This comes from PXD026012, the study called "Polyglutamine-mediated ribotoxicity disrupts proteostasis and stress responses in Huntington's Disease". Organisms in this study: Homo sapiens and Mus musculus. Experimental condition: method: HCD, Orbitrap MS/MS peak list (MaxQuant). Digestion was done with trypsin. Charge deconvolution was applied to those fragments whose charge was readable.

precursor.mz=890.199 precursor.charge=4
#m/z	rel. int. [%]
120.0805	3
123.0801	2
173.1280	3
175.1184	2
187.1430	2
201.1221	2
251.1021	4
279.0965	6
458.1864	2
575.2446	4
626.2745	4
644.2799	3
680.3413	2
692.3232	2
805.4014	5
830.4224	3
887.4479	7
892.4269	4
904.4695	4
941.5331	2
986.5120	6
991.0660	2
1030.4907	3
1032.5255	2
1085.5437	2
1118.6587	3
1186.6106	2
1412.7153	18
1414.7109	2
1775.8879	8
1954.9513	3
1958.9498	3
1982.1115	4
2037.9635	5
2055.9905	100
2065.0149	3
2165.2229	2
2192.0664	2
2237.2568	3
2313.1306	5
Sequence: DYVNSLLVQGGVGSLPGTSDSVPTLDVENIC[+57.0215]K[+68.0262]R (confidence 35%); something unlisted (confidence 65%)
Observed mass: 3556.767 Da
What each peak is: 175.12 y(1) | 887.45 y(6) | 986.51 y(7) | 1412.72 y(11) | 1958.95 y(17) | 2055.99 y(18) | 2313.13 y(21) | 279.10 b(2) | 692.32 b(6) | 805.40 b(7) | 904.47 b(8) | 1032.53 b(9) | 892.43 y(15)-NH3++ | 2037.96 y(18)-H2O | 251.10 a(2) | 173.13 int(SL-CO) | 201.12 int(SL) | 458.19 int(DVEN)